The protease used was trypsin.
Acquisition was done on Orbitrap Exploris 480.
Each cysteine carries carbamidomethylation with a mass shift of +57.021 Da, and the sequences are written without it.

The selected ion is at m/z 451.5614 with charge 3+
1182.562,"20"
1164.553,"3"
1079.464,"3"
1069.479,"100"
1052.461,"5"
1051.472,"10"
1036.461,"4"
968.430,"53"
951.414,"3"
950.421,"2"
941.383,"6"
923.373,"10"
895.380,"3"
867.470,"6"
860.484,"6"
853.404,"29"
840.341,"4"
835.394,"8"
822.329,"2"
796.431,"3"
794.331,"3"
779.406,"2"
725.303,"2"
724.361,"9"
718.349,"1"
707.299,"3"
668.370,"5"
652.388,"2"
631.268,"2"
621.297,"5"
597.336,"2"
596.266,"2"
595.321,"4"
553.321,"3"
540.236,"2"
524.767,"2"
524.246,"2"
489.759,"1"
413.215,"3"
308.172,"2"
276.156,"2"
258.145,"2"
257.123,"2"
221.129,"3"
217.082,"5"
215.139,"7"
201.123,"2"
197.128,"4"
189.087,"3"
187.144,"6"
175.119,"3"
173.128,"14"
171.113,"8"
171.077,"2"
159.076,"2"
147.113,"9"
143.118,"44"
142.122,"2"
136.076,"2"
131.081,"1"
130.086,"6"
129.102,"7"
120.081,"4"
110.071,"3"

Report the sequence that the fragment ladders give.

The precursor has m/z 451.5614 and charge 3+, which gives a neutral mass of 1351.662 Da.

Start at 19.018 (water plus a proton) and follow the y series from the C-terminus:
y1 147.113: +128.095 = K
y2 276.156: +129.043 = E
y4 595.321: +319.165 = a gap that could be R + Y
y5 724.361: +129.040 = E
y6 853.404: +129.043 = E
y7 968.430: +115.026 = D
y8 1069.479: +101.049 = T
y9 1182.562: +113.083 = L/I
Gap between the last y ion and the whole peptide (MH+): 170.11 = a gap that could be A + V, or G + L/I

Putting the steps together: [170.11]LTDEE[319.165]EK. This is not a full sequence. L is written for L/I.

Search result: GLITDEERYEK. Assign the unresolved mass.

GL weighs 170.106, for the gap of 170.11.
RY weighs 319.164, for the gap of 319.165.
Calculated mass 1351.662 Da; observed 1351.662 Da.

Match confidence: 99%
Labelled peaks: 147.113 y1; 276.156 y2; 595.321 y4; 724.361 y5; 853.404 y6; 968.430 y7; 1069.479 y8; 1182.562 y9; 171.113 b2; 129.102 y1-H2O; 130.086 y1-NH3; 258.145 y2-H2O; 835.394 y6-H2O; 950.421 y7-H2O; 1051.472 y8-H2O; 1052.461 y8-NH3; 1164.553 y9-H2O; 143.118 a2; 187.144 int. IT-CO; 189.087 int. TD-CO; 197.128 int. IT-H2O; 215.139 int. IT; 217.082 int. TD; 136.076 Imm-Y
Apparently also in the isolation window: SISAQAQAALHEK (3+, m/z 451.91): 201.123 b2; 413.215 y3; 597.336 y5; 668.370 y6; 796.431 y7; 867.470 y8